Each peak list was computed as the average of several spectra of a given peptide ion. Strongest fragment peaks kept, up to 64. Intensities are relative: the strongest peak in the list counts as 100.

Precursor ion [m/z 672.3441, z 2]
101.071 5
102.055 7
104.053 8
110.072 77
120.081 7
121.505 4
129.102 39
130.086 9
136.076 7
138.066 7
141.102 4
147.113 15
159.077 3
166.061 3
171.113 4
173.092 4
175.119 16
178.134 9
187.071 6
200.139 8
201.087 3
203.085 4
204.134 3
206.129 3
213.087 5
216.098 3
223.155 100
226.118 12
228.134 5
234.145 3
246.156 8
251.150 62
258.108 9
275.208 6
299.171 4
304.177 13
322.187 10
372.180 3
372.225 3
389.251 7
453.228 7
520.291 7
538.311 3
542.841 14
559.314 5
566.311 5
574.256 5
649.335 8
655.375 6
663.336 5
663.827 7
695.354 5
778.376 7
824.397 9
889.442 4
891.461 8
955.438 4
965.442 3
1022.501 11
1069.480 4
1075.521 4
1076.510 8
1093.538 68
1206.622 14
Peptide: HIAMLEEMNKK, 99%
Formula: C57H98N16O17S2
Backbone bonds with an ion: 10 of 10
From protein: sn-glycerol-3-phosphate-binding periplasmic protein UgpB (ugpB, P0AG80)
Residues whose order the peaks leave open: none
Ion assignments:
102.06	E immonium
104.05	M immonium
110.07	H immonium
129.10	y1-18
130.09	y1-17
147.11	y1
203.09	int AM
223.16	a2
251.15	b2
275.21	y2
304.18	b3-18
322.19	b3
372.18	int LEE
372.23	y3-17
389.25	y3
453.23	b4
520.29	y4
538.31	a5
566.31	b5
649.34	y5
663.34	precursor-18(2+)
663.83	precursor-17(2+)
695.35	b6
778.38	y6
824.40	b7
891.46	y7
955.44	b8
1022.50	y8
1069.48	b9
1075.52	y9-18
1076.51	y9-17
1093.54	y9
1206.62	y10

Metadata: Material from Escherichia coli was analysed. MS2 fragmentation method: HCD.